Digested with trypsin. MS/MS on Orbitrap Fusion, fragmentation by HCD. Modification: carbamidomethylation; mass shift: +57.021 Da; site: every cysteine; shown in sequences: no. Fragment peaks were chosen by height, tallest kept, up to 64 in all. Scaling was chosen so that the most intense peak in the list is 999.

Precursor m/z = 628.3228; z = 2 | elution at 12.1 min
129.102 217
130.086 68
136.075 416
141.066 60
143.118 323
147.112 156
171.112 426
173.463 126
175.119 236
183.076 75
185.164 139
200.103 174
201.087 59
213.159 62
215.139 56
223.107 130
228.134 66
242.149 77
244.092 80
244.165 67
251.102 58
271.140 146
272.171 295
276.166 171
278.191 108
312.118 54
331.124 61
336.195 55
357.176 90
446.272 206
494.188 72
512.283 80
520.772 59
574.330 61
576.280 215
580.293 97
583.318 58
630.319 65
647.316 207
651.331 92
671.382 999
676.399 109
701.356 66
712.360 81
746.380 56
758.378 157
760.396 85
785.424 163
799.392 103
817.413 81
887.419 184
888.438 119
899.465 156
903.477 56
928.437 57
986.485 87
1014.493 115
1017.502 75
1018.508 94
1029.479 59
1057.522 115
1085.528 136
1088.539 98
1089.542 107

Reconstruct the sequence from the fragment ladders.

Taking the precursor at m/z 628.3228 with its charge of 2+, we get a neutral mass of 1254.631 Da.

Starting from water plus a proton (19.018), the y series reads from the C-terminus:
y1 175.119: +156.101 = R
y2 276.166: +101.047 = T
y4 446.272: +170.106 = maybe A + V, or G + L/I; order not shown
y5 574.330: +128.058 = Q
y6 671.382: +97.052 = P
y7 785.424: +114.042 = N
y8 899.465: +114.041 = N
y9 1014.493: +115.028 = D
y10 1085.528: +71.035 = A
Taking the last y ion from MH+ leaves 170.11 = maybe A + V, or G + L/I; order not shown

b-ion series, N-terminus onward, starting at 1.007 (a proton):
b2 171.112: +170.105 = maybe A + V, or G + L/I; order not shown
b3 242.149: +71.037 = A
b4 357.176: +115.027 = D

The steps fix (170.105 Da)ADNNPQ(170.106 Da)TR, where a mass stands for residues that they leave open.

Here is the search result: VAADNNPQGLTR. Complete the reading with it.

The gap of 170.105 is VA, calculated 170.106.
The gap of 170.106 is GL, calculated 170.106.
Whole peptide: calculated 1254.632 Da, measured 1254.631.

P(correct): 99%
Identified fragments:
143.118	a2
171.112	b2
175.119	y1
242.149	b3
276.166	y2
336.195	y6 2+
357.176	b4
446.272	y4
574.330	y5
671.382	y6
785.424	y7
899.465	y8
1014.493	y9
1085.528	y10